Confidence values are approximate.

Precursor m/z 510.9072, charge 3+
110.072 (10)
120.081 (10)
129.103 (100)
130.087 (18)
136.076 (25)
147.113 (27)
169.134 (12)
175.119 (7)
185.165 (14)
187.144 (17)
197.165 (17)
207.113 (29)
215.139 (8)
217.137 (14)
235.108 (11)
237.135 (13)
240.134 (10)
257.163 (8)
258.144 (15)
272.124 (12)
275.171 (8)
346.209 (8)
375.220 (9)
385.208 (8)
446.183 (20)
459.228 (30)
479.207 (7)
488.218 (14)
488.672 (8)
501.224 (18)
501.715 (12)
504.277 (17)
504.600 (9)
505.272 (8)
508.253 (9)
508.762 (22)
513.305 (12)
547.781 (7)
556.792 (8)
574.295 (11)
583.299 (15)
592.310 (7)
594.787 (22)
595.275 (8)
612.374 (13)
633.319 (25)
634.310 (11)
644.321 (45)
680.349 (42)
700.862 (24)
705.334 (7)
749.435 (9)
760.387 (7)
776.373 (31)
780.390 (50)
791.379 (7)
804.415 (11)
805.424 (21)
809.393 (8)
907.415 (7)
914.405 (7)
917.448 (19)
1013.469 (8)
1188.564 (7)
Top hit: AYMAGDIEPNGGAHK [fairly confident, 90%]
Mods: none | Elemental formula: C65H99N19O22S | Calculated monoisotopic mass: 1529.6933 Da | Backbone bonds with an ion: 5 of 14 | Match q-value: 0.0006 | Observed mass: 1529.700 Da | Residues the ladder does not order: A1-Y2, M3-I7, N10-H14
Ions assigned: 110.072 [imm(H)]; 129.103 [y1-H2O]; 130.087 [y1-NH3]; 136.076 [imm(Y)]; 147.113 [y1]; 207.113 [a2]; 235.108 [b2]; 583.299 [y6]; 680.349 [y7]; 791.379 [y8-H2O]; 809.393 [y8]
Looks chimeric with: KLVGDVHFESAAQK [z=3] - 275.171 [y2]; 346.209 [y3]; 504.277 [y5]; 513.305 [b5]; 612.374 [b6]; 633.319 [y6]; 749.435 [b7]; 780.390 [y7]; 917.448 [y8]; 1188.564 [y11]

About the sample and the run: Organism of origin: Moorella thermoacetica ATCC 39073. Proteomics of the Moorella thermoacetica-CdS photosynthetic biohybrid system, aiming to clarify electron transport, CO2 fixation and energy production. Sample conditions: strain: ATCC 39073. The digest was prepared with trypsin. Run on Orbitrap Fusion Lumos, fragmented with HCD.